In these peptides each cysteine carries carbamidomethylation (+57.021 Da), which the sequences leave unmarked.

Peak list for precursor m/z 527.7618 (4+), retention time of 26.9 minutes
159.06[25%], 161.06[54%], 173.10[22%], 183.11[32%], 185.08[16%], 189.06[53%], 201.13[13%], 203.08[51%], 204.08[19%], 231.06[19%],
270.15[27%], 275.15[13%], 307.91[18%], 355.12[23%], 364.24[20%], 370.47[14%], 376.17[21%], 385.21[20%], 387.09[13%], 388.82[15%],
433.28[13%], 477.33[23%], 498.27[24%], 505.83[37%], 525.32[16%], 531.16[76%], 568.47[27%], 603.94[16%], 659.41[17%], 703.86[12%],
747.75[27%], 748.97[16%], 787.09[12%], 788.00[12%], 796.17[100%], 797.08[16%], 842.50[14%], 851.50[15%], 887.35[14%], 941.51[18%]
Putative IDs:
#1 TSVTEPSAEHQVDIHTTAGK (confidence 0.99)
Modified residues: none
Chemical formula: C88H142N26O34
Mass error: -0.0 ppm
Intensity explained: 53%
Bond coverage: 11 of 19
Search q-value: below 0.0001
Protein match: Propionyl-CoA carboxylase beta chain (MSMEG_1813, A0QTE7)
Location: 2-21
Organism: Mycolicibacterium smegmatis
Fragment annotation:
159.06[25%] [n/a], 161.06[54%] [a2], 173.10[22%] [n/a], 183.11[32%] [n/a], 185.08[16%] [n/a], 189.06[53%] [b2], 201.13[13%] [n/a], 203.08[51%] [n/a], 204.08[19%] [y2], 231.06[19%] [n/a],
270.15[27%] [b3-18], 275.15[13%] [y3], 307.91[18%] [n/a], 355.12[23%] [n/a], 364.24[20%] [y7^2+], 370.47[14%] [n/a], 376.17[21%] [y4], 385.21[20%] [n/a], 387.09[13%] [n/a], 388.82[15%] [n/a],
433.28[13%] [n/a], 477.33[23%] [y5], 498.27[24%] [n/a], 505.83[37%] [n/a], 525.32[16%] [n/a], 531.16[76%] [y15^3+], 568.47[27%] [n/a], 603.94[16%] [y11^2+], 659.41[17%] [y12-18^2+], 703.86[12%] [y13^2+],
747.75[27%] [b14^2+ or y14^2+], 748.97[16%] [n/a], 787.09[12%] [n/a], 788.00[12%] [n/a], 796.17[100%] [y15^2+], 797.08[16%] [n/a], 842.50[14%] [y8], 851.50[15%] [y16-18^2+], 887.35[14%] [n/a], 941.51[18%] [y9]

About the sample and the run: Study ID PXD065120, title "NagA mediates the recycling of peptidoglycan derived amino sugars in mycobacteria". Taxon: Mycolicibacterium smegmatis. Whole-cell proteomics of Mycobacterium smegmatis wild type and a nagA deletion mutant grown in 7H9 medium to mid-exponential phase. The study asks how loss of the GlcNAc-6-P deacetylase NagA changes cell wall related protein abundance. Experimental condition: material: whole cells; medium: Middlebrook 7H9; time: mid-exponential phase (OD600 0.8); genotype: nagA deletion mutant. The peptides result from digestion with trypsin. These spectra were measured on Orbitrap Fusion. MS2 resolution: low (0.5 m/z tolerance).